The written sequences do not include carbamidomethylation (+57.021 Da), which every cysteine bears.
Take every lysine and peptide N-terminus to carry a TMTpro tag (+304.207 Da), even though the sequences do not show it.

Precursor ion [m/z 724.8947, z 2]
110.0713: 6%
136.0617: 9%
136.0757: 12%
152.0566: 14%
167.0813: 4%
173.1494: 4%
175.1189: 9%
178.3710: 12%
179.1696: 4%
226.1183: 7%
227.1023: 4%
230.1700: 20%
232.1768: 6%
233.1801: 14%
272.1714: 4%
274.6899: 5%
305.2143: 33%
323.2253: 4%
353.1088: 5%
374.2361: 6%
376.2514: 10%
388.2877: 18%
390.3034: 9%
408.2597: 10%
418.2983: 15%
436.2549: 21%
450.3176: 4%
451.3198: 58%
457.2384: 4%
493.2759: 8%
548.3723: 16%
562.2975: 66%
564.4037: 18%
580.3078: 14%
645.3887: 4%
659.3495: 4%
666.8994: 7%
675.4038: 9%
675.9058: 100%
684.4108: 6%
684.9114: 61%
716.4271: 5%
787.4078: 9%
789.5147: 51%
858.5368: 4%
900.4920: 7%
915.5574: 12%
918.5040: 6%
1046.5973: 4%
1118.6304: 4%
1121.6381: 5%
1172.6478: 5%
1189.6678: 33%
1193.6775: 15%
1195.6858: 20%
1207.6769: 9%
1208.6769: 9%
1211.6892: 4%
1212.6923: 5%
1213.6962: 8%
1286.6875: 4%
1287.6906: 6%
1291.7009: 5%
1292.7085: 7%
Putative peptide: MGS(ph)PQLK [almost certain, 99%]
Formula: C48[13C]14H108N11[15N]4O19PS; Calculated monoisotopic mass: 1447.7755 Da; Mass error: -0.5 ppm; Intensity explained: 46%; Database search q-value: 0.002; Source protein: Centrosomal protein of 68 kDa (Cep68, Q8C0D9); Protein's organism: Mus musculus; Neutral mass: 1447.775 Da; Order taken from the database: P4-Q5
Peak identities: 451.3198 is y1; 564.4037 is y2; 789.5147 is y4; 436.2549 is b1; 493.2759 is b2; 858.5368 is y5-H3PO4; 915.5574 is y6-H3PO4; 562.2975 is b3-H3PO4; 659.3495 is b4-H3PO4; 787.4078 is b5-H3PO4; 900.4920 is b6-H3PO4; 408.2597 is a1; 675.9058 is parent-H3PO4(2+); 226.1183 is internal PQ; 305.2143 is tag ion

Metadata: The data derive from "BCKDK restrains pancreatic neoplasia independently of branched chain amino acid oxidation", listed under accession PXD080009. Sample organism: Mus musculus. Recorded for this sample: material: pancreas tissue; extract: phosphopeptide enrichment (Fe-NTA). Proteins were subjected to digestion with trypsin. Recorded with HCD fragmentation (instrument: Orbitrap Fusion Lumos).